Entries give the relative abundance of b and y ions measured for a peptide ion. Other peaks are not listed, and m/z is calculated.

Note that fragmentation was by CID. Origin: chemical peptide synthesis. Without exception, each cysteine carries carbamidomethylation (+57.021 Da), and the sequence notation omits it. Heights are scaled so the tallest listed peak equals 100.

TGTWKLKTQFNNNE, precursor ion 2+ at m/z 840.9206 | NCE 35
    1421.717/2 (y11)
    1419.738/7 (b12)
    1305.695/14 (b11)
    1235.638/24 (y10)
    1191.652/35 (b10)
    1107.543/61 (y9)
    1044.584/35 (b9)
    994.459/57 (y8)
    916.525/17 (b8)
    866.364/19 (y7)
    815.477/56 (b7)
    790.397/12 (y13²⁺)
    767.394/96 (b13²⁺)
    765.316/16 (y6)
    761.886/22 (y12²⁺)
    711.362/100 (y11²⁺)
    710.373/37 (b12²⁺)
    687.382/62 (b6)
    653.351/14 (b11²⁺)
    637.258/26 (y5)
    618.323/8 (y10²⁺)
    596.330/9 (b10²⁺)
    574.298/19 (b5)
    554.275/2 (y9²⁺)
    490.189/11 (y4)
    446.203/9 (b4)
    408.242/2 (b7²⁺)
    376.146/7 (y3)
    262.103/3 (y2)
    260.124/4 (b3)

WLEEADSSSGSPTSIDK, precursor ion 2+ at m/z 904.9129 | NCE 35
    1662.713/7 (b16)
    1622.739/2 (y16)
    1547.686/11 (b15)
    1509.655/39 (y15)
    1434.602/4 (b14)
    1380.613/36 (y14)
    1347.570/8 (b13)
    1251.570/49 (y13)
    1246.522/1 (b12)
    1180.533/81 (y12)
    1149.469/30 (b11)
    1065.506/72 (y11)
    1062.438/9 (b10)
    1005.416/9 (b9)
    978.474/59 (y10)
    918.384/5 (b8)
    891.442/67 (y9)
    831.352/18 (b7)
    811.873/2 (y16²⁺)
    804.410/66 (y8)
    755.331/17 (y15²⁺)
    747.388/34 (y7)
    744.320/29 (b6)
    690.810/1 (y14²⁺)
    660.356/100 (y6)
    629.293/14 (b5)
    626.289/1 (y13²⁺)
    590.770/1 (y12²⁺)
    563.304/3 (y5)
    558.256/14 (b4)
    533.257/1 (y11²⁺)
    462.256/17 (y4)
    446.225/1 (y9²⁺)
    429.213/13 (b3)
    375.224/6 (y3)
    300.171/10 (b2)
    262.140/6 (y2)

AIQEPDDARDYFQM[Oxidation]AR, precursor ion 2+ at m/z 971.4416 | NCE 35
    1767.764/6 (b15)
    1696.727/1 (b14)
    1549.692/6 (b13)
    1500.654/3 (y12)
    1421.633/8 (b12)
    1403.601/1 (y11)
    1288.574/11 (y10)
    1274.565/3 (b11)
    1173.547/43 (y9)
    1111.501/85 (b10)
    1102.510/1 (y8)
    996.474/5 (b9)
    946.409/11 (y7)
    884.386/4 (b15²⁺)
    879.381/7 (y14²⁺)
    848.867/3 (b14²⁺)
    840.373/6 (b8)
    831.382/54 (y6)
    815.352/8 (y13²⁺)
    775.350/2 (b13²⁺)
    769.336/31 (b7)
    750.830/100 (y12²⁺)
    711.320/2 (b12²⁺)
    702.304/3 (y11²⁺)
    668.318/12 (y5)
    654.309/6 (b6)
    644.791/67 (y10²⁺)
    637.786/3 (b11²⁺)
    587.277/47 (y9²⁺)
    556.254/51 (b10²⁺)
    551.759/8 (y8²⁺)
    539.282/3 (b5)
    521.250/5 (y4)
    442.230/15 (b4)
    393.191/3 (y3)
    313.187/6 (b3)

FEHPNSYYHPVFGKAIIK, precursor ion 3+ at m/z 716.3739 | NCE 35
    1371.612/1 (b11)
    1272.746/1 (y11)
    1272.543/1 (b10)
    1175.490/15 (b9)
    1109.683/1 (y10)
    1038.432/10 (b8)
    1001.005/12 (b17²⁺)
    972.624/32 (y9)
    944.462/9 (b16²⁺)
    936.002/14 (y16²⁺)
    887.920/3 (b15²⁺)
    875.571/6 (y8)
    875.368/6 (b7)
    867.472/100 (y15²⁺)
    818.946/3 (y14²⁺)
    788.354/3 (b13²⁺)
    776.503/11 (y7)
    761.924/8 (y13²⁺)
    759.844/2 (b12²⁺)
    718.408/1 (y12²⁺)
    686.309/8 (b11²⁺)
    636.775/1 (b10²⁺)
    629.434/8 (y6)
    625.273/6 (b5)
    588.249/26 (b9²⁺)
    572.413/2 (y5)
    555.345/7 (y10²⁺)
    511.230/2 (b4)
    486.816/17 (y9²⁺)
    444.318/2 (y4)
    438.289/1 (y8²⁺)
    438.188/1 (b7²⁺)
    414.177/21 (b3)
    388.755/2 (y7²⁺)
    373.281/1 (y3)
    315.221/1 (y6²⁺)
    313.140/1 (b5²⁺)
    277.118/1 (b2)
    260.197/1 (y2)
    256.119/1 (b4²⁺)

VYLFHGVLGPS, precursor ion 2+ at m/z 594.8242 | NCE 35
    1089.573/1 (y10)
    1083.599/1 (b10)
    986.546/38 (b9)
    929.524/73 (b8)
    926.509/20 (y9)
    816.440/100 (b7)
    813.425/9 (y8)
    717.372/2 (b6)
    666.357/4 (y7)
    660.350/5 (b5)
    545.290/2 (y10²⁺)
    542.303/7 (b10²⁺)
    529.298/6 (y6)
    523.292/1 (b4)
    493.777/1 (b9²⁺)
    472.277/1 (y5)
    465.266/1 (b8²⁺)
    463.758/5 (y9²⁺)
    408.724/1 (b7²⁺)
    407.216/1 (y8²⁺)
    376.223/4 (b3)
    373.208/52 (y4)
    263.139/9 (b2)
    260.124/31 (y3)
    203.103/40 (y2)

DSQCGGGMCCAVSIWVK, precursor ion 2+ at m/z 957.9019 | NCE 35
    1768.691/11 (b16)
    1669.623/12 (b15)
    1584.679/9 (y14)
    1483.543/42 (b14)
    1424.648/26 (y13)
    1370.459/11 (b13)
    1367.627/17 (y12)
    1310.605/18 (y11)
    1283.427/59 (b12)
    1253.584/11 (y10)
    1184.359/8 (b11)
    1122.543/37 (y9)
    1113.322/4 (b10)
    962.513/2 (y8)
    900.388/8 (y16²⁺)
    856.872/21 (y15²⁺)
    802.482/11 (y7)
    793.260/47 (b8)
    731.445/17 (y6)
    712.828/1 (y13²⁺)
    684.317/1 (y12²⁺)
    662.220/3 (b7)
    632.377/100 (y5)
    627.296/2 (y10²⁺)
    605.198/4 (b6)
    548.177/3 (b5)
    545.345/12 (y4)
    491.155/6 (b4)
    432.261/61 (y3)
    331.125/1 (b3)

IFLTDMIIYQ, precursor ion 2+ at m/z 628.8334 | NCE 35
    1143.575/1 (y9)
    1110.590/34 (b9)
    996.507/4 (y8)
    947.527/87 (b8)
    883.423/8 (y7)
    834.443/100 (b7)
    782.375/8 (y6)
    721.359/82 (b6)
    667.348/8 (y5)
    590.318/9 (b5)
    536.308/84 (y4)
    475.292/6 (b4)
    423.224/60 (y3)
    374.244/4 (b3)
    310.140/73 (y2)
    261.160/5 (b2)

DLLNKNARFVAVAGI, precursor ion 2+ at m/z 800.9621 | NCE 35
    1469.822/1 (b14)
    1412.801/1 (b13)
    1372.806/1 (y13)
    1341.764/9 (b12)
    1259.722/8 (y12)
    1242.695/19 (b11)
    1171.658/36 (b10)
    1145.679/10 (y11)
    1072.590/11 (b9)
    1017.584/35 (y10)
    925.521/11 (b8)
    903.541/12 (y9)
    832.504/8 (y8)
    769.420/14 (b7)
    743.449/35 (y14²⁺)
    735.415/33 (b14²⁺)
    706.904/81 (b13²⁺)
    698.383/23 (b6)
    686.907/21 (y13²⁺)
    676.403/4 (y7)
    671.385/100 (b12²⁺)
    630.365/11 (y12²⁺)
    621.851/40 (b11²⁺)
    586.333/12 (b10²⁺)
    584.340/8 (b5)
    573.343/12 (y11²⁺)
    536.799/9 (b9²⁺)
    529.334/5 (y6)
    509.296/2 (y10²⁺)
    463.264/2 (b8²⁺)
    456.245/6 (b4)
    452.274/5 (y9²⁺)
    430.266/7 (y5)
    385.214/2 (b7²⁺)
    359.229/3 (y4)
    342.202/10 (b3)
    260.160/2 (y3)
    229.118/4 (b2)

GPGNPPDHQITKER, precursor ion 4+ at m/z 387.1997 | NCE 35
    774.447/1 (y6)
    696.355/1 (y12²⁺)
    667.844/1 (y11²⁺)
    646.388/1 (y5)
    635.278/1 (b7)
    610.823/33 (y10²⁺)
    562.296/6 (y9²⁺)
    557.767/1 (b11²⁺)
    533.304/1 (y4)
    520.251/1 (b6)
    513.770/3 (y8²⁺)
    507.244/1 (b10²⁺)
    496.923/8 (y13³⁺)
    464.572/59 (y12³⁺)
    456.257/3 (y7²⁺)
    450.702/1 (b9²⁺)
    445.565/3 (y11³⁺)
    432.257/1 (y3)
    423.199/1 (b5)
    414.879/1 (b12³⁺)
    407.551/100 (y10³⁺)
    387.727/1 (y6²⁺)
    375.200/2 (y9³⁺)
    326.146/5 (b4)
    323.698/1 (y5²⁺)
    304.507/8 (y7³⁺)
    267.156/1 (y4²⁺)
    258.820/1 (y6³⁺)
    216.134/1 (y5³⁺)
    212.103/1 (b3)
    175.119/1 (y1)
    155.081/7 (b2)

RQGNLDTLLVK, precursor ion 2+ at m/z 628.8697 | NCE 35
    1110.627/68 (b10)
    1100.631/4 (y10)
    1011.558/100 (b9)
    972.572/3 (y9)
    915.551/1 (y8)
    898.474/70 (b8)
    801.508/1 (y7)
    785.390/19 (b7)
    688.424/2 (y6)
    684.342/87 (b6)
    573.397/64 (y5)
    569.315/4 (b5)
    555.817/4 (b10²⁺)
    550.819/1 (y10²⁺)
    506.283/18 (b9²⁺)
    472.349/4 (y4)
    458.279/1 (y8²⁺)
    456.231/3 (b4)
    449.741/26 (b8²⁺)
    401.258/1 (y7²⁺)
    393.199/7 (b7²⁺)
    359.265/11 (y3)
    344.716/1 (y6²⁺)
    342.675/1 (b6²⁺)
    342.188/1 (b3)
    287.202/1 (y5²⁺)
    285.167/1 (b2)
    285.161/1 (b5²⁺)
    246.181/19 (y2)

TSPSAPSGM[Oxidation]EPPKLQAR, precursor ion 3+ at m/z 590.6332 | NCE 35
    1397.721/1 (y13)
    1142.599/1 (y10)
    1085.577/1 (y9)
    961.393/1 (b10)
    938.542/1 (y8)
    832.351/1 (b9)
    809.499/2 (y7)
    798.390/3 (b16²⁺)
    791.406/61 (y15²⁺)
    762.872/3 (b15²⁺)
    742.880/15 (y14²⁺)
    712.446/2 (y6)
    699.364/11 (y13²⁺)
    698.842/1 (b14²⁺)
    685.315/1 (b8)
    663.845/100 (y12²⁺)
    642.300/1 (b13²⁺)
    628.294/2 (b7)
    615.394/4 (y5)
    615.319/4 (y11²⁺)
    543.292/3 (y9²⁺)
    541.262/3 (b6)
    487.299/1 (y4)
    444.209/14 (b5)
    405.253/4 (y7²⁺)
    374.215/2 (y3)
    373.172/2 (b4)
    308.200/1 (y5²⁺)
    286.140/1 (b3)
    246.156/1 (y2)
    244.153/1 (y4²⁺)
    189.087/4 (b2)
    175.119/1 (y1)

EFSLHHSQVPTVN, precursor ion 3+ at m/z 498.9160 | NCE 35
    1065.511/5 (b9)
    966.443/1 (b8)
    881.448/1 (y8)
    838.384/1 (b7)
    751.352/1 (b6)
    744.389/1 (y7)
    657.357/1 (y6)
    632.309/100 (b11²⁺)
    614.293/12 (b5)
    581.786/14 (b10²⁺)
    566.299/2 (y10²⁺)
    533.259/46 (b9²⁺)
    529.298/1 (y5)
    483.725/8 (b8²⁺)
    477.234/12 (b4)
    430.230/13 (y4)
    376.180/1 (b6²⁺)
    364.150/2 (b3)
    333.177/1 (y3)
    277.118/1 (b2)
    232.129/16 (y2)